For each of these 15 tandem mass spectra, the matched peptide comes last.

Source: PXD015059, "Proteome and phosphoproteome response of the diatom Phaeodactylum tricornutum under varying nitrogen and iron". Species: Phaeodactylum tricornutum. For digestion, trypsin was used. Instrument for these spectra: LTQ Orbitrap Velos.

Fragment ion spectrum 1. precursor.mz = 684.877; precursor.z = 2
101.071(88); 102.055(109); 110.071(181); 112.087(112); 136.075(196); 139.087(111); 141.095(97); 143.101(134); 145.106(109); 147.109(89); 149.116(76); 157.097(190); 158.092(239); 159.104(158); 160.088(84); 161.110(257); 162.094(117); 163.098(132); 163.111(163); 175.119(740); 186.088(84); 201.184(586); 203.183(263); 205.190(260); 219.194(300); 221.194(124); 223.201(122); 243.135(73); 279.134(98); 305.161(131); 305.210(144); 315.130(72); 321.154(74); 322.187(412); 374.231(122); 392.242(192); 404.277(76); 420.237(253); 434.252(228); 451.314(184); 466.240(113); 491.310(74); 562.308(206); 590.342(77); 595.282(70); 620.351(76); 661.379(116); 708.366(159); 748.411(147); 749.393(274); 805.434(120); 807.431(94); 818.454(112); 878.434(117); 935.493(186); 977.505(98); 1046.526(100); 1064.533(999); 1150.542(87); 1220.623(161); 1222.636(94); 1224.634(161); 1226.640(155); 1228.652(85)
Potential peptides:
* (+304.21)-EQVLEQYR [secure]
Formula: C53[13C]7H97N16[15N]O19
Matched intensity: 26%
Backbone bonds with an ion: 6 of 7
Protein match: AAA+ ATPase domain-containing protein (PTTT1_LOCUS55225, A0A8J9SIG7)
Assigned peaks: 175.119 [y1], 466.240 [y3], 595.282 [y4], 708.366 [y5], 807.431 [y6], 935.493 [y7], 434.252 [b1], 562.308 [b2], 661.379 [b3], 158.092 [y1-NH3], 321.154 [y2-NH3], 101.071 [imm(Q)], 102.055 [imm(E)], 112.087 [imm(R-NH3)], 136.075 [imm(Y)], 305.210 [cleaved tag]

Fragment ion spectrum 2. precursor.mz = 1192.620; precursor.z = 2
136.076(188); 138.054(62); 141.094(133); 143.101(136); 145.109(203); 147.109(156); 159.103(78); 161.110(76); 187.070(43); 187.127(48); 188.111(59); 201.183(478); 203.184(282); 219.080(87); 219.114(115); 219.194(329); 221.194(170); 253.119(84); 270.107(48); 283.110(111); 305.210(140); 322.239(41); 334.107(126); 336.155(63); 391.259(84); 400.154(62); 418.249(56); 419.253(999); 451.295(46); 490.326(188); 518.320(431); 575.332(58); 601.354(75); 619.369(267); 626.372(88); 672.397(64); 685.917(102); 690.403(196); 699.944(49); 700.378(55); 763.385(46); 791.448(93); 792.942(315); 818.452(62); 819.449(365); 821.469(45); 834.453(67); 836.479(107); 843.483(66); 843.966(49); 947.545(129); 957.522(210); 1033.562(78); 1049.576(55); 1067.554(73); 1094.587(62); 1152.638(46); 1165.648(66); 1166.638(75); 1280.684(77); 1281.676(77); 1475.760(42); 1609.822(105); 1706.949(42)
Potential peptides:
* (+304.21)-NVTAEK(+304.21)FADTIDAM(+15.99)YA [secure]
Formula: C91[13C]14H166N24[15N]2O34S
Matched intensity: 51%
Backbone bonds with an ion: 10 of 15
Protein match: Long-chain acyl-CoA synthetase 4 (U5TS58)
Assigned peaks: 253.119 [y2], 400.154 [y3], 419.253 [b1], 518.320 [b2], 619.369 [b3], 690.403 [b4], 819.449 [b5], 792.942 [b9++], 843.483 [b10++], 957.522 [b12++], 336.155 [y3-CH4SO], 601.354 [b3-H2O], 672.397 [b4-H2O], 834.453 [b10-H2O++], 391.259 [a1], 490.326 [a2], 791.448 [a5], 187.070 [int AD], 219.080 [int AM(+15.99)], 219.114 [int FA], 334.107 [int DAM(+15.99)], 136.076 [imm(Y)], 305.210 [cleaved tag]

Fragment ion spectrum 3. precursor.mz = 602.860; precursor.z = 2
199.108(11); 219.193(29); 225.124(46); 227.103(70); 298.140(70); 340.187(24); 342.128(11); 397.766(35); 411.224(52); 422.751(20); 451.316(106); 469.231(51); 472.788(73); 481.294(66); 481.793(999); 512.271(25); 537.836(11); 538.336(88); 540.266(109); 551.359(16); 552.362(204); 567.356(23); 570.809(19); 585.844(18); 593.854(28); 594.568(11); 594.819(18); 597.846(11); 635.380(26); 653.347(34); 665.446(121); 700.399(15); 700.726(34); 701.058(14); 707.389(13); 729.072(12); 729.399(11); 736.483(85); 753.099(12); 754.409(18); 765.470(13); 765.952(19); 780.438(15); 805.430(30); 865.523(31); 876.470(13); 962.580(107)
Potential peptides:
* (+42.01)-SLPEALTK(+304.21) [secure]
Formula: C47[13C]7H93N12[15N]O17
Matched intensity: 81%
Backbone bonds with an ion: 7 of 7
Protein match: Uncharacterized protein (PTTT1_LOCUS12869, A0A8J9THP2)
Assigned peaks: 451.316 [y1], 552.362 [y2], 665.446 [y3], 736.483 [y4], 865.523 [y5], 962.580 [y6], 481.793 [y6++], 538.336 [y7++], 340.187 [b3], 469.231 [b4], 540.266 [b5], 653.347 [b6], 472.788 [y6-H2O++], 225.124 [b2-H2O], 512.271 [a5], 593.854 [p-H2O++], 199.108 [int PE-CO], 227.103 [int PE], 298.140 [int PEA], 411.224 [int LPEA]

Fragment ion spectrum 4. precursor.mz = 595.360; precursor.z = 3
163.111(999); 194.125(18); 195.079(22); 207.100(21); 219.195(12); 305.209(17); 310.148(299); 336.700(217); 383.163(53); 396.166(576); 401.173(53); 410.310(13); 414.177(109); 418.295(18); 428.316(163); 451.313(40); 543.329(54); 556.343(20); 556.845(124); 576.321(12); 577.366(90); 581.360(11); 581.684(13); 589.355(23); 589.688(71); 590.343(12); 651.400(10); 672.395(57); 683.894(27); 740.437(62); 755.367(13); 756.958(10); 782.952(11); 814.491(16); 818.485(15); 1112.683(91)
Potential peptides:
* (+304.21)-IFK(+304.21)DPFRPR [probable]
Formula: C70[13C]14H134N22[15N]2O18
Matched intensity: 19%
Backbone bonds with an ion: 3 of 8
Protein match: Glutamine synthetase (PTTT1_LOCUS15412, A0A8J9X178)
Assigned peaks: 672.395 [y5], 336.700 [y5++], 683.894 [y8++], 418.295 [b1], 1112.683 [b4], 556.845 [b4++], 756.958 [b7++], 589.355 [p-H2O+++], 589.688 [p-NH3+++], 305.209 [cleaved tag]

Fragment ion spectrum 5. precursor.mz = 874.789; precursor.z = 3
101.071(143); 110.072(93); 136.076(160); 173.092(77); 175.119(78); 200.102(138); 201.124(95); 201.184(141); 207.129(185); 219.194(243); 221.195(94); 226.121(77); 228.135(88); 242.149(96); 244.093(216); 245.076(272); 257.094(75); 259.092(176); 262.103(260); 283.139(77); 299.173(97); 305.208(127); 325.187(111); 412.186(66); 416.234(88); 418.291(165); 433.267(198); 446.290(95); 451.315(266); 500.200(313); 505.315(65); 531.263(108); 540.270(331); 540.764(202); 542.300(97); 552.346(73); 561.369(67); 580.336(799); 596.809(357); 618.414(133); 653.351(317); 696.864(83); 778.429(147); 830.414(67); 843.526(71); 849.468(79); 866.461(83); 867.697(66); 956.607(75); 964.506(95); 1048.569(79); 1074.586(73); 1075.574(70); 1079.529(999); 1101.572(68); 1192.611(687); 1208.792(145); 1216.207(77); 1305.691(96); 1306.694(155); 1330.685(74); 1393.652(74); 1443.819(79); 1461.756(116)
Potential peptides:
* (+304.21)-GAFPTADDLISSLVQAGLQTAQD [probable]
Formula: C107[13C]7H184N29[15N]O40
Matched intensity: 42%
Backbone bonds with an ion: 9 of 22
Protein match: Uncharacterized protein (PHATRDRAFT_48310, B7G6P7)
Assigned peaks: 262.103 [y2], 433.267 [b2], 580.336 [b3], 778.429 [b5], 849.468 [b6], 964.506 [b7], 1079.529 [b8], 1192.611 [b9], 1305.691 [b10], 244.093 [y2-H2O], 245.076 [y2-NH3], 1461.756 [b12-H2O], 552.346 [a3], 242.149 [int AGL], 101.071 [imm(Q)], 305.208 [cleaved tag]

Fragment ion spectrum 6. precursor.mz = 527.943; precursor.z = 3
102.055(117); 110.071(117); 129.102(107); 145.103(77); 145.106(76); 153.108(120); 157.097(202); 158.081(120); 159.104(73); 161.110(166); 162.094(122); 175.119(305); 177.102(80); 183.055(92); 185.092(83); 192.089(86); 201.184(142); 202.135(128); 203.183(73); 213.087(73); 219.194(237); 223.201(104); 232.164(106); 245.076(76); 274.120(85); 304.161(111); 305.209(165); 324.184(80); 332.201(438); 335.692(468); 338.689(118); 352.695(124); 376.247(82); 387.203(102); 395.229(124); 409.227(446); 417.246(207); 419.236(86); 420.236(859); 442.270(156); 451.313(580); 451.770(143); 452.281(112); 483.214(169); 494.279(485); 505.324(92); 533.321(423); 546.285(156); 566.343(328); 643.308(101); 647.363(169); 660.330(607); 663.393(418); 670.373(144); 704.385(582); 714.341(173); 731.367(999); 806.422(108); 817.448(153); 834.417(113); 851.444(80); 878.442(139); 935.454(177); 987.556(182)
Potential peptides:
* (+304.21)-DLNGFANELER [secure]
Formula: C61[13C]7H108N19[15N]O23
Matched intensity: 42%
Backbone bonds with an ion: 10 of 10
Protein match: Uncharacterized protein (PTTT1_LOCUS19151, A0A8J9X2U3)
Assigned peaks: 175.119 [y1], 304.161 [y2], 417.246 [y3], 546.285 [y4], 660.330 [y5], 731.367 [y6], 878.442 [y7], 935.454 [y8], 420.236 [b1], 533.321 [b2], 647.363 [b3], 704.385 [b4], 851.444 [b5], 643.308 [y5-NH3], 714.341 [y6-NH3], 834.417 [b5-NH3], 505.324 [a2], 102.055 [imm(E)], 305.209 [cleaved tag]

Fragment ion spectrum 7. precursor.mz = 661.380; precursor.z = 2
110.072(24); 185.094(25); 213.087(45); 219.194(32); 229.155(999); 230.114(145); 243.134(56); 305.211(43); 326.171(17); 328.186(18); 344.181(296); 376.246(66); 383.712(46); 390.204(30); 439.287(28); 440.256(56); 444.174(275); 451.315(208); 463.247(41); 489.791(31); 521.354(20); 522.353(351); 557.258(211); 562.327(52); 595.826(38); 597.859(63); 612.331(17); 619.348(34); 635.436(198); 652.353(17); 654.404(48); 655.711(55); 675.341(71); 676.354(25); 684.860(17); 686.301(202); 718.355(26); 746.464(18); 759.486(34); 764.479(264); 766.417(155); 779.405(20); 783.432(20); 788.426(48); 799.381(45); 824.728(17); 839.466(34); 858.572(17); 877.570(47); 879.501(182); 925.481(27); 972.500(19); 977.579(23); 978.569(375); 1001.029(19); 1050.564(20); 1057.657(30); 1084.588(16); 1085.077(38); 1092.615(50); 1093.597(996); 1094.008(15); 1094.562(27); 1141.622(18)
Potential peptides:
* (+304.21)-AWGFLVDPL [secure]
Formula: C58[13C]7H96N13[15N]O15
Matched intensity: 50%
Backbone bonds with an ion: 7 of 8
Protein match: THIF-type NAD/FAD binding fold domain-containing protein (PTTT1_LOCUS36280, A0A8J9SC52)
Assigned peaks: 229.155 [y2], 344.181 [y3], 376.246 [b1], 562.327 [b2], 619.348 [b3], 766.417 [b4], 879.501 [b5], 978.569 [b6], 1093.597 [b7], 326.171 [y3-H2O], 213.087 [int DP], 328.186 [int LVD], 305.211 [cleaved tag]

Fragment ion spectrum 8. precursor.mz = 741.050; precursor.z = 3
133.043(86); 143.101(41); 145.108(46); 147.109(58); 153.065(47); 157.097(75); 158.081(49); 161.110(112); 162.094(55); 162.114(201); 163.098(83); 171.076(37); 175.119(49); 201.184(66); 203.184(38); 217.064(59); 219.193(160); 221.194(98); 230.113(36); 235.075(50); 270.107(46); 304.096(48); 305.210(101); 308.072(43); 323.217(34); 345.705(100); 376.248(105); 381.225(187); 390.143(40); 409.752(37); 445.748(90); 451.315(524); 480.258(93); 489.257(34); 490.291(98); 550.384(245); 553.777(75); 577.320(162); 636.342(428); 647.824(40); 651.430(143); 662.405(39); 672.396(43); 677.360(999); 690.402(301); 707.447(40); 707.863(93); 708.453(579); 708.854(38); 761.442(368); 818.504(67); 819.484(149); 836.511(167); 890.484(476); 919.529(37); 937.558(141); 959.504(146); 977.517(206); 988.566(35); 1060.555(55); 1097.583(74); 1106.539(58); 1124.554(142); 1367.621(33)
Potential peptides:
* (+304.21)-ANSLAESM(+15.99)C(+57.02)TQGTVK(+304.21) [secure]
Formula: C77[13C]14H157N25[15N]2O32S2
Matched intensity: 56%
Backbone bonds with an ion: 14 of 14
Protein match: Gelsolin-like domain-containing protein (PTTT1_LOCUS46914, A0A8J9TCT6)
Assigned peaks: 451.315 [y1], 550.384 [y2], 651.430 [y3], 708.453 [y4], 836.511 [y5], 937.558 [y6], 1097.583 [y7], 376.248 [b1], 490.291 [b2], 577.320 [b3], 690.402 [b4], 761.442 [b5], 890.484 [b6], 977.517 [b7], 1124.554 [b8], 818.504 [y5-H2O], 819.484 [y5-NH3], 409.752 [y5-H2O++], 672.396 [b4-H2O], 959.504 [b7-H2O], 1060.555 [b8-CH4SO], 1106.539 [b8-H2O], 1367.621 [b10-H2O], 217.064 [int SM(+15.99)-H2O], 230.113 [int TQ], 235.075 [int SM(+15.99)], 308.072 [int M(+15.99)C(+57.02)], 390.143 [int C(+57.02)TQ], 133.043 [imm(C(cam))], 305.210 [cleaved tag]

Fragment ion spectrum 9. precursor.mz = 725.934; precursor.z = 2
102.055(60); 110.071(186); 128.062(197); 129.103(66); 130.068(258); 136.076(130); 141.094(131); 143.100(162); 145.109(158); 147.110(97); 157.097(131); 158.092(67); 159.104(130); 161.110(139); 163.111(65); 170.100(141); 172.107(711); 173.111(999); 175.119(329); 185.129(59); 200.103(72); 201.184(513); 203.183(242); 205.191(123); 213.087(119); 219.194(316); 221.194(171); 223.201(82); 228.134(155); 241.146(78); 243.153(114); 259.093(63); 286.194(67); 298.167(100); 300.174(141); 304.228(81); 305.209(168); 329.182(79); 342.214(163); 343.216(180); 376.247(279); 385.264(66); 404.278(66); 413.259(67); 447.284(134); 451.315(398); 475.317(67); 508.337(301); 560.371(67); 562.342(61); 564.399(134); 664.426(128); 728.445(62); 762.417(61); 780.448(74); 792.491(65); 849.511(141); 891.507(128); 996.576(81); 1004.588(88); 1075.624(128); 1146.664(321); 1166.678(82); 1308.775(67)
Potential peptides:
* (+304.21)-AAIYGIAQIAR [secure]
Formula: C59[13C]7H111N18[15N]O17
Matched intensity: 16%
Backbone bonds with an ion: 6 of 10
Protein match: Uncharacterized protein (PTTT1_LOCUS10987, A0A8J9T166)
Assigned peaks: 175.119 [y1], 728.445 [y7], 891.507 [y8], 1004.588 [y9], 1075.624 [y10], 376.247 [b1], 447.284 [b2], 560.371 [b3], 780.448 [b5], 158.092 [y1-NH3], 342.214 [y3-NH3], 136.076 [imm(Y)]

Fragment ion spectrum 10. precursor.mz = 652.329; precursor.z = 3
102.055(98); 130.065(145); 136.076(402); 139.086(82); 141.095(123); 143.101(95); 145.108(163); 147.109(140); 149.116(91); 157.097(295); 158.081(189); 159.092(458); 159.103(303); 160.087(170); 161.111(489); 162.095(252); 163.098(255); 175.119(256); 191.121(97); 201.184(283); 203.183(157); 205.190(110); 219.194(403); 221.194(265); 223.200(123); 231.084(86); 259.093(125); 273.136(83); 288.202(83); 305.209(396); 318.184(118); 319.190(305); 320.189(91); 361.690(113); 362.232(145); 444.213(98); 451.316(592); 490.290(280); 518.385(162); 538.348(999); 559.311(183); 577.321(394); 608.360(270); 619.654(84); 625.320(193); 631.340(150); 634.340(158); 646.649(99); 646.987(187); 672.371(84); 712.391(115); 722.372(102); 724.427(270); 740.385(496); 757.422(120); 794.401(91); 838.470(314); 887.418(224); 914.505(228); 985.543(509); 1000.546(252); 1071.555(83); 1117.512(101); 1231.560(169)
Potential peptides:
* (+304.21)-GQSYM(+15.99)TENWSK(+304.21) [secure]
Formula: C71[13C]14H131N21[15N]2O27S
Matched intensity: 43%
Backbone bonds with an ion: 9 of 10
Protein match: enoyl-CoA hydratase (PTTT1_LOCUS37933, A0A8J9SSE8)
Assigned peaks: 451.316 [y1], 538.348 [y2], 724.427 [y3], 838.470 [y4], 362.232 [b1], 490.290 [b2], 577.321 [b3], 740.385 [b4], 887.418 [b5], 1117.512 [b7], 1231.560 [b8], 559.311 [b3-H2O], 722.372 [b4-H2O], 712.391 [a4], 646.649 [p-NH3+++], 102.055 [imm(E)], 136.076 [imm(Y)], 159.092 [imm(W)], 305.209 [cleaved tag], 646.987 [p-NH3+++ M+1]

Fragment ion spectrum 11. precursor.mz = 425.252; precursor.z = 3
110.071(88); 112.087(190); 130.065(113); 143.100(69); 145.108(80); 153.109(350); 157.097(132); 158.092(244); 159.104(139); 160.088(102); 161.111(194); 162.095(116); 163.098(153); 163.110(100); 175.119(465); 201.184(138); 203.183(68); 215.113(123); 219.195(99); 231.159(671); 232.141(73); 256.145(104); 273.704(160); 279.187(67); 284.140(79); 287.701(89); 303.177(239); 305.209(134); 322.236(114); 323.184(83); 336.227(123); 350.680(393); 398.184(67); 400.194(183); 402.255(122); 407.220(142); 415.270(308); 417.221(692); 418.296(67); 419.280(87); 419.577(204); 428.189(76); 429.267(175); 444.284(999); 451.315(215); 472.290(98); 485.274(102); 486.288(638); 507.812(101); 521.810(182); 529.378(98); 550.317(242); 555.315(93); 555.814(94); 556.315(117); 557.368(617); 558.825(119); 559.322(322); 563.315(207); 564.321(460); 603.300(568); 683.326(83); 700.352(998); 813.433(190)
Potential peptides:
* (+304.21)-RLPWNAGR [secure]
Formula: C50[13C]7H92N19[15N]O13
Matched intensity: 57%
Backbone bonds with an ion: 7 of 7
Protein match: Plastid lipid-associated protein/fibrillin conserved domain-containing protein (PHATRDRAFT_46172, B7G0A5)
Assigned peaks: 175.119 [y1], 232.141 [y2], 303.177 [y3], 417.221 [y4], 603.300 [y5], 700.352 [y6], 350.680 [y6++], 813.433 [y7], 407.220 [y7++], 231.159 [b1++], 287.701 [b2++], 336.227 [b3++], 429.267 [b4++], 486.288 [b5++], 521.810 [b6++], 550.317 [b7++], 158.092 [y1-NH3], 215.113 [y2-NH3], 400.194 [y4-NH3], 683.326 [y6-NH3], 557.368 [b2-NH3], 279.187 [b2-NH3++], 419.577 [p-NH3+++], 256.145 [int PW-CO], 284.140 [int PW], 398.184 [int PWN], 112.087 [imm(R-NH3)], 305.209 [cleaved tag]

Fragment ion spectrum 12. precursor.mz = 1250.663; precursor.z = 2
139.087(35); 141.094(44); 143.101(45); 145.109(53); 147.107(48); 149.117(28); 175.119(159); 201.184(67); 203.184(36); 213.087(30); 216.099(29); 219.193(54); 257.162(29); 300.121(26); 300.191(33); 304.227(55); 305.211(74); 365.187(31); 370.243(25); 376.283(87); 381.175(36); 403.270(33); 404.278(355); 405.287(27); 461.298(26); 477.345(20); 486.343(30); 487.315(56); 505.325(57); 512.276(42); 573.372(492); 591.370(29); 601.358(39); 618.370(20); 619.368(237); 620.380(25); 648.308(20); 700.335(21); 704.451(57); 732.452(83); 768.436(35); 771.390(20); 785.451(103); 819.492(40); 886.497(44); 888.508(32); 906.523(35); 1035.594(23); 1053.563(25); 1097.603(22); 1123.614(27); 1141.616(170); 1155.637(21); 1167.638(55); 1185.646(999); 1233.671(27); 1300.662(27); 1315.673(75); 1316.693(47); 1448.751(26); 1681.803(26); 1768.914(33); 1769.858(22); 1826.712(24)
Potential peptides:
* (+304.21)-VTNLSSFFDPTTTPDSVLVR [secure]
Formula: C105[13C]7H178N27[15N]O36
Matched intensity: 72%
Backbone bonds with an ion: 13 of 19
Protein match: ethanolamine kinase (PHATRDRAFT_48664, B7G817)
Assigned peaks: 175.119 [y1], 486.343 [y4], 573.372 [y5], 785.451 [y7], 886.497 [y8], 1185.646 [y11], 1300.662 [y12], 404.278 [b1], 505.325 [b2], 619.368 [b3], 732.452 [b4], 819.492 [b5], 906.523 [b6], 1315.673 [b9], 257.162 [y2-NH3], 370.243 [y3-NH3], 768.436 [y7-NH3], 1167.638 [y11-H2O], 487.315 [b2-H2O], 601.358 [b3-H2O], 888.508 [b6-H2O], 1035.594 [b7-H2O], 376.283 [a1], 591.370 [a3], 213.087 [int DP], 216.099 [int TN], 300.121 [int PDS], 300.191 [int SVL], 305.211 [cleaved tag]

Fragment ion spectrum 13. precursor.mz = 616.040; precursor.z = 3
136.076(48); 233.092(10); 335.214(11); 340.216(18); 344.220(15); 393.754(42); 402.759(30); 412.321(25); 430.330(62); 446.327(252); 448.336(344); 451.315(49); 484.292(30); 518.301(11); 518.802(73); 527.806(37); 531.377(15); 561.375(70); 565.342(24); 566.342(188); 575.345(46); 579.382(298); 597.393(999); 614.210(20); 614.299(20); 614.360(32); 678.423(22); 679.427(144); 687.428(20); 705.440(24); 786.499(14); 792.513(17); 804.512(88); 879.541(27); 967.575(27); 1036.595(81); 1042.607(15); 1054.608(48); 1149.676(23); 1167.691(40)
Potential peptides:
* (+304.21)-ILSSVYSLIDK(+304.21) [secure]
Formula: C71[13C]14H144N18[15N]2O24
Matched intensity: 26%
Backbone bonds with an ion: 8 of 10
Protein match: Small ribosomal subunit protein bS20c (rps20, A0T0D6)
Assigned peaks: 451.315 [y1], 566.342 [y2], 679.427 [y3], 340.216 [y3++], 792.513 [y4], 879.541 [y5], 1042.607 [y6], 531.377 [b2], 705.440 [b4], 804.512 [b5], 967.575 [b6], 1054.608 [b7], 1167.691 [b8], 687.428 [b4-H2O], 786.499 [b5-H2O], 1036.595 [b7-H2O], 1149.676 [b8-H2O], 136.076 [imm(Y)]

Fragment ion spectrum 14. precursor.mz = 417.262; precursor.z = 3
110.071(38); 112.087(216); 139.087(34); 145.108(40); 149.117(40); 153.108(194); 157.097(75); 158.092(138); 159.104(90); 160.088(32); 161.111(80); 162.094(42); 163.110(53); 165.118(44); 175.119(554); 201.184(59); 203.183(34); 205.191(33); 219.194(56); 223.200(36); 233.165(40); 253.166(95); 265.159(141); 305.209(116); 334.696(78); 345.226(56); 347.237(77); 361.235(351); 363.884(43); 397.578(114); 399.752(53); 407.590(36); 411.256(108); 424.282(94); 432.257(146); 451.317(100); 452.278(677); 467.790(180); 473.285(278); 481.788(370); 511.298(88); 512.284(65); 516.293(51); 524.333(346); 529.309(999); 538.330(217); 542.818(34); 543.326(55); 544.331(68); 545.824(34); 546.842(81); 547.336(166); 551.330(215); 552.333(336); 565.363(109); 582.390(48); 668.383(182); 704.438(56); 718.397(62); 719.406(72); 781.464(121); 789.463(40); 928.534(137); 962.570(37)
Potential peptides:
* (+304.21)-FIRPSGLR [secure]
Formula: C50[13C]7H96N17[15N]O13
Matched intensity: 56%
Backbone bonds with an ion: 7 of 7
Protein match: Ribosome biogenesis protein NSA2 homolog (PTTT1_LOCUS10712, A0A8J9S2D0)
Assigned peaks: 175.119 [y1], 345.226 [y3], 432.257 [y4], 529.309 [y5], 265.159 [y5++], 399.752 [y7++], 452.278 [b1], 565.363 [b2], 361.235 [b3++], 962.570 [b6], 481.788 [b6++], 538.330 [b7++], 158.092 [y1-NH3], 511.298 [y5-H2O], 512.284 [y5-NH3], 668.383 [y6-NH3], 334.696 [y6-NH3++], 781.464 [y7-NH3], 704.438 [b3-NH3], 424.282 [a1], 411.256 [p-H2O+++], 112.087 [imm(R-NH3)]

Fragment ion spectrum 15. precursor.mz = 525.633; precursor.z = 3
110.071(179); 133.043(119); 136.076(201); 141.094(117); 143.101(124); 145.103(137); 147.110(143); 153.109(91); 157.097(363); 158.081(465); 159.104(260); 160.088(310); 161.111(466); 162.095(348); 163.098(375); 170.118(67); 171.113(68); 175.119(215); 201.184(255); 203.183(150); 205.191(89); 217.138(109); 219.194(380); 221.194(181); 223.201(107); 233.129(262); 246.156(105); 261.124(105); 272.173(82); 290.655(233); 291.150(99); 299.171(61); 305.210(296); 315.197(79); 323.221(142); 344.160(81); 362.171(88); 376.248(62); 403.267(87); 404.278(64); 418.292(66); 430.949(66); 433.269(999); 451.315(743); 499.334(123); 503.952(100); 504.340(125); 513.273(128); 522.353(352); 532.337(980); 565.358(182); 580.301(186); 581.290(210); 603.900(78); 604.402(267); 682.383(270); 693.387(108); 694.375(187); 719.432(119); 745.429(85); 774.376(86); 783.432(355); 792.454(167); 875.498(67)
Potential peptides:
* (+304.21)-QVPYTC(+57.02)AK(+304.21) [secure]
Formula: C56[13C]14H115N17[15N]2O19S
Matched intensity: 37%
Backbone bonds with an ion: 6 of 7
Protein match: Mitochondrial phosphate carrier protein (PTTT1_LOCUS47326, A0A8J9SF90)
Assigned peaks: 451.315 [y1], 522.353 [y2], 682.383 [y3], 783.432 [y4], 433.269 [b1], 532.337 [b2], 792.454 [b4], 513.273 [y6-H2O++], 504.340 [a2], 344.160 [int PYT-H2O], 362.171 [int PYT], 133.043 [imm(C(cam))], 136.076 [imm(Y)], 305.210 [cleaved tag]